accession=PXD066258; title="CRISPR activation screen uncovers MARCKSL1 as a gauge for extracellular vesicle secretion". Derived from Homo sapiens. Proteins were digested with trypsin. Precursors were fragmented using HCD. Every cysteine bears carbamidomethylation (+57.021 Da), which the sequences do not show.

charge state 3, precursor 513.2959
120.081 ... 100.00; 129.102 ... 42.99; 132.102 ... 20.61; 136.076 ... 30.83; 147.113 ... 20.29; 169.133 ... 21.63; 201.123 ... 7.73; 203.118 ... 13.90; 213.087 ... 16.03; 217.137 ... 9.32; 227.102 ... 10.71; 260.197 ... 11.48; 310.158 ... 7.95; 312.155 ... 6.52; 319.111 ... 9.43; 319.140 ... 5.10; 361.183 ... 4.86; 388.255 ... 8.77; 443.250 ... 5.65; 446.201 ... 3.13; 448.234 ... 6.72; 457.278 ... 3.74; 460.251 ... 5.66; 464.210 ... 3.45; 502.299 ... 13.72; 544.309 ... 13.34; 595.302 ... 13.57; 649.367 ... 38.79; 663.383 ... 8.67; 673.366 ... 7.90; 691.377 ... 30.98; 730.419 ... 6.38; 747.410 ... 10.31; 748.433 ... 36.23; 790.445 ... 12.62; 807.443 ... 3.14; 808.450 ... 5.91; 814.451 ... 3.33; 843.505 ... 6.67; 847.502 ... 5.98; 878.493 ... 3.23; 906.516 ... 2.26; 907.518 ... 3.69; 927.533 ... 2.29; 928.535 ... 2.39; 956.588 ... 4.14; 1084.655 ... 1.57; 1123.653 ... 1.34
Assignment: KVTGASFVVFNGALK - secure, 99%
Elemental formula: C72H116N18O19 | Bonds covered: 9 of 14 | Protein: Zinc finger FYVE domain-containing protein 16 (ZFYVE16, Q7Z3T8) | Species: Homo sapiens
Ion assignments:
- y1 +K, 147.113
- y2 +L, 260.197
- y4 +GA, 388.255
- y5 +N, 502.299
- y6 +F, 649.367
- y7 +V, 748.433
- y8 +V, 847.502
- b5, 457.278
- b6 +S, 544.309
- b7 +F, 691.377
- b8 +V, 790.445
- y1-18, 129.102
- b7-18, 673.366
- a7, 663.383
- internal VT, 201.123
- internal FNG, 319.140
- imm F, 120.081